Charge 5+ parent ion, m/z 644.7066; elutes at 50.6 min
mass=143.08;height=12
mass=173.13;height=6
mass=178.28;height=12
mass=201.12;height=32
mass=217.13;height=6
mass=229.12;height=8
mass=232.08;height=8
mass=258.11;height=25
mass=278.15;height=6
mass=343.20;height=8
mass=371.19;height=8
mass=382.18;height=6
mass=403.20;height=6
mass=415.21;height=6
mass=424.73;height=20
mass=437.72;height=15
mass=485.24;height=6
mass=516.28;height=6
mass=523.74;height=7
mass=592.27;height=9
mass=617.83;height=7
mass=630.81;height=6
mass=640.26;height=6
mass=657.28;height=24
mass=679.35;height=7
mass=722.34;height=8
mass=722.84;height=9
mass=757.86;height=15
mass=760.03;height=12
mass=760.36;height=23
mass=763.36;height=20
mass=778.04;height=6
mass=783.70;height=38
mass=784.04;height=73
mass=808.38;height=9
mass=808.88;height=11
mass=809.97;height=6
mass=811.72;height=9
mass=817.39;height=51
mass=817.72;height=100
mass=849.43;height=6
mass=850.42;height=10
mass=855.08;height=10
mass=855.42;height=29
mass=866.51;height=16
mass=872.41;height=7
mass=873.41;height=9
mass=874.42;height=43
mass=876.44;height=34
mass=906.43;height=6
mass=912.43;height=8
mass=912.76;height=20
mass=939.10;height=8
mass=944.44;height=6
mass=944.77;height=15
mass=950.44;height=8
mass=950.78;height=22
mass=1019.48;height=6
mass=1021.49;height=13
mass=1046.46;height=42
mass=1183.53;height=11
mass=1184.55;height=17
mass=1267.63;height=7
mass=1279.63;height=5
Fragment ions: [(278.15, "y2"), (415.21, "y3"), (1046.46, "y8"), (523.74, "y8++"), (592.27, "y9++"), (722.34, "y11++"), (757.86, "y12++"), (808.38, "y13++"), (760.03, "y18+++"), (783.70, "y19+++"), (817.39, "y20+++"), (855.08, "y21+++"), (912.43, "y23+++"), (950.44, "y24+++"), (143.08, "b2"), (258.11, "b3"), (371.19, "b4"), (485.24, "b5"), (657.28, "b7"), (873.41, "y14-NH3++"), (640.26, "b7-NH3"), (343.20, "a4"), (722.84, "y11++ M+1"), (760.36, "y18+++ M+1"), (784.04, "y19+++ M+1"), (808.88, "y13++ M+1"), (817.72, "y20+++ M+1"), (855.42, "y21+++ M+1"), (912.76, "y23+++ M+1"), (950.78, "y24+++ M+1")]
Possible peptides:
1. AADLNGDLTATREEFTAFLHPEEFEHMK, 0.99
Modifications: none
Formula: C142H211N37O47S
Calculated mass: 3218.4979 Da
Mass error: -0.4 ppm
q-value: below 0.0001
Source protein: Reticulocalbin-1 (RCN1, Q15293)
Observed mass: 3218.497 Da
Order not shown by the fragments: G6-D7, T11-F15, F18-L19, P21-E25, M27-K28
Probable second peptide in the scan: AC[Carbamidomethyl]FLRDIPFSAIYFPC[Carbamidomethyl]YAHVK, 4+, precursor 644.57. Ions: b2 232.08, b6 763.36, y7 874.42, b7 876.44, y8 1021.49

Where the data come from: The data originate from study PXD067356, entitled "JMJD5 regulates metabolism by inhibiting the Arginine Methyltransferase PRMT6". The study's record names Homo sapiens and Mus musculus. PAC digest on HILIC beads (KingFisher) with trypsin; nanoLC on 25 cm Aurora C18 column, 70 min gradient; Orbitrap Fusion Lumos, DIA mode (45 windows). Sample details: genotype: JMJD5 wild type. Proteolysis was carried out with trypsin. Instrument: Orbitrap Fusion Lumos, HCD.